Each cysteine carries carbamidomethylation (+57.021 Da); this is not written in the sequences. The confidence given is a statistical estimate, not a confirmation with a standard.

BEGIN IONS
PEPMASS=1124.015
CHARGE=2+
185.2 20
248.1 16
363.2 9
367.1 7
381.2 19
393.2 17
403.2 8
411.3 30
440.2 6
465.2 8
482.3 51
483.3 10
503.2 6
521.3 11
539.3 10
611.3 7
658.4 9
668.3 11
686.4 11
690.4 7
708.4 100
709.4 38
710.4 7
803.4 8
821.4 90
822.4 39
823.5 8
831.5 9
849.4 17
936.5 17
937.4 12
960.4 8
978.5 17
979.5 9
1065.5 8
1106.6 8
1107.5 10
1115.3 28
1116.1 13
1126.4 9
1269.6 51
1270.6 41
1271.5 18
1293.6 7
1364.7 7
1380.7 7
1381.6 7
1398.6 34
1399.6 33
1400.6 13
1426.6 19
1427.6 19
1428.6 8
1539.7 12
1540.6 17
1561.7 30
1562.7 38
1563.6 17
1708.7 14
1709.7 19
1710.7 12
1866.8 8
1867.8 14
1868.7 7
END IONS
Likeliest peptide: K(+8.01)EDGTFYEFGEDIPEAPER(+10.01)
Est. probability: 99%
Could also be: none
Chemical formula: C87[13C]12H141N17[15N]6O36 | Intensity explained: 79% | Cleavages seen: 13 of 18 | Protein's organism: Homo sapiens | Residues the ladder does not order: K1-D3, G4-T5, F9-G10, P17-E18
Explained peaks:
185.2: y1 +R(+10.01)
411.3: y3 +PE
482.3: y4 +A
611.3: y5 +E
708.4: y6 +P
821.4: y7 +I
936.5: y8 +D
1065.5: y9 +E
1269.6: y11 +FG
1398.6: y12 +E
1561.7: y13 +Y
1708.7: y14 +F
1866.8: y16 +GT
381.2: b3 +K(+8.01)ED
539.3: b5 +GT
686.4: b6 +F
849.4: b7 +Y
978.5: b8 +E
1426.6: b12
1539.7: b13 +I
393.2: y3-H2O
465.2: y4-NH3
690.4: y6-H2O
803.4: y7-H2O
1380.7: y12-H2O
248.1: b2-H2O
363.2: b3-H2O
521.3: b5-H2O
668.3: b6-H2O
831.5: b7-H2O
960.4: b8-H2O
1107.5: b9-H2O
1293.6: b11-H2O
658.4: a6
1115.3: prec-H2O^2+
483.3: y4 iso1
709.4: y6 iso1
822.4: y7 iso1
937.4: y8 iso1
979.5: b8 iso1
1270.6: y11 iso1
1399.6: y12 iso1
1427.6: b12 iso1

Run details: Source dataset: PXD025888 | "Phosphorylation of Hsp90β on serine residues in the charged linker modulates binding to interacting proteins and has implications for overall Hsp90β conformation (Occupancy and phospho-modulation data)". Taxonomy: Homo sapiens. The mass spectrometer used for acquisition was Orbitrap Fusion. Low-resolution MS/MS; allow 0.5 m/z on fragment masses.